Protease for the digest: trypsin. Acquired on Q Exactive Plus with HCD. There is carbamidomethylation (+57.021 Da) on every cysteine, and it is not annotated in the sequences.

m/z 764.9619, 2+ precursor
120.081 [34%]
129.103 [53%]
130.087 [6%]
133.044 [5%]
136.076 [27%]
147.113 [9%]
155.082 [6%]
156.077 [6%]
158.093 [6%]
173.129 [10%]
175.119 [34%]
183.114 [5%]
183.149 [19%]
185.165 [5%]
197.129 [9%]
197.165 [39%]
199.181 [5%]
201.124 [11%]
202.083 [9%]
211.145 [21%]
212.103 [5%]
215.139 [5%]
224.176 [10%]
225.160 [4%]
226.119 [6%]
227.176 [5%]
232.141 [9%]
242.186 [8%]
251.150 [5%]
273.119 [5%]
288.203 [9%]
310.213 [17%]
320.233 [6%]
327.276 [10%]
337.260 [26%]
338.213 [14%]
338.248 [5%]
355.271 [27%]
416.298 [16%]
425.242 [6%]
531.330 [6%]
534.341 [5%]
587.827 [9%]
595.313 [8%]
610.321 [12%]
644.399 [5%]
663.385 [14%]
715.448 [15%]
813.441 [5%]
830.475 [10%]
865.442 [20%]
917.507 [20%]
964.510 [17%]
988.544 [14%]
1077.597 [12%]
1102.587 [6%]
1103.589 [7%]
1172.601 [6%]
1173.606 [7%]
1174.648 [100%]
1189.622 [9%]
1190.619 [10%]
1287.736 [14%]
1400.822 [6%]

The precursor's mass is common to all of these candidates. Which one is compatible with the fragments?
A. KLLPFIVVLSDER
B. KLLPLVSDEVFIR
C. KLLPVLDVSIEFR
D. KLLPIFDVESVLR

Answer B: KLLPLVSDEVFIR. The b and y ions that match come to 8 for A, 13 for B, 9 for C and 10 for D.

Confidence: 0.99
Annotation: y_1 (175.119), y_2 (288.203), y_4 (534.341), y_5 (663.385), y_7 (865.442), y_8 (964.510), y_9 (1077.597), y_10 (1174.648), y_10++ (587.827), y_11 (1287.736), y_12 (1400.822), b_2 (242.186), b_3 (355.271), y_1-NH3 (158.093), b_2-H2O (224.176), b_2-NH3 (225.160), b_3-H2O (337.260), b_3-NH3 (338.248), a_3 (327.276), int(LP-CO) (183.149), int(LL-CO) (199.181), int(LP) (211.145), int(LL) (227.176), int(PLV) (310.213), immonium F (120.081)